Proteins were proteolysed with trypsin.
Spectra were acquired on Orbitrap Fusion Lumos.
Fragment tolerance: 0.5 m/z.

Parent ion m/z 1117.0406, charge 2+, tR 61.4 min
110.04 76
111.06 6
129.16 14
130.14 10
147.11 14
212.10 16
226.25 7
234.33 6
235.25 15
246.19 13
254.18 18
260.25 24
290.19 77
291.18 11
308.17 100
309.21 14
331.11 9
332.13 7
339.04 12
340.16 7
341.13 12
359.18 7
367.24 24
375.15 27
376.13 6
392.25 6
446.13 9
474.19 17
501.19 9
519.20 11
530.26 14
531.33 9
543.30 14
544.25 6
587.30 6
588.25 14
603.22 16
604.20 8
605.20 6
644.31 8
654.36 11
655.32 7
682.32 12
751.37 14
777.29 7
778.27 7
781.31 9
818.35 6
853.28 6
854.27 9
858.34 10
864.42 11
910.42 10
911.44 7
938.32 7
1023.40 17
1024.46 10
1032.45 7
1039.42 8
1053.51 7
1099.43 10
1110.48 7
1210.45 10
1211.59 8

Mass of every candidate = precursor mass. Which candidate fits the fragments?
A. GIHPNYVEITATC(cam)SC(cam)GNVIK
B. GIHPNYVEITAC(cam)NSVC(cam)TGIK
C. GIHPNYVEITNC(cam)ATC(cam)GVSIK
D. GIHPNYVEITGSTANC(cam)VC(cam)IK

GIHPNYVEITATC(cam)SC(cam)GNVIK, candidate A. Matched b and y ions stand at 15 for A, 11 for B, 12 for C and 13 for D.

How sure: 0.99
Peak annotations: 110.04: Imm-H, 129.16: y1-18, 147.11: y1, 260.25: y2, 290.19: b3-18, 308.17: b3, 341.13: y3-18, 359.18: y3, 501.19: b5-18, 519.20: b5, 530.26: y5, 654.36: a6, 682.32: b6, 777.29: y7, 781.31: b7, 910.42: b8, 911.44: b8+i, 1023.40: b9, 1024.46: b9+i, 1210.45: y11, 1211.59: y11+i